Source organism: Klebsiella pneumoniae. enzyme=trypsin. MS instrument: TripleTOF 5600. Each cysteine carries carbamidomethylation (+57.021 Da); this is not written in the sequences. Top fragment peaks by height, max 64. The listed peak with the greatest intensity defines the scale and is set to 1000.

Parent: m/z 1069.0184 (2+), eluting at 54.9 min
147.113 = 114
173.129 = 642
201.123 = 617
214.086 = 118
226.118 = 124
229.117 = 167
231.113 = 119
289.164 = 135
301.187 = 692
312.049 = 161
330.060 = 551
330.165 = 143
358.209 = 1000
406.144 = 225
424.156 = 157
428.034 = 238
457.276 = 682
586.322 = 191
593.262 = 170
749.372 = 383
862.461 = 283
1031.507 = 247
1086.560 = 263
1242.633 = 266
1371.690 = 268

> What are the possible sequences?
1) TVEFM[Oxidation]AAEGVSHLYEVGPGK (99%)

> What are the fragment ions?
358.209 -> y4; 301.187 -> y3; 457.276 -> y5; 173.129 -> a2; 201.123 -> b2; 862.461 -> y8; 1371.690 -> y13; 1086.560 -> y10; 406.144 -> internal EFM[Oxidation]-H2O; 586.322 -> y6; 229.117 -> internal VE; 424.156 -> internal EFM[Oxidation]; 330.165 -> b3; 147.113 -> y1

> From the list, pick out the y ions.
y1, y3, y4, y5, y6, y8, y10 and y13.

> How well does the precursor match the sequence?
Using the theoretical m/z of 1069.0172, one obtains an error of +1.2 ppm.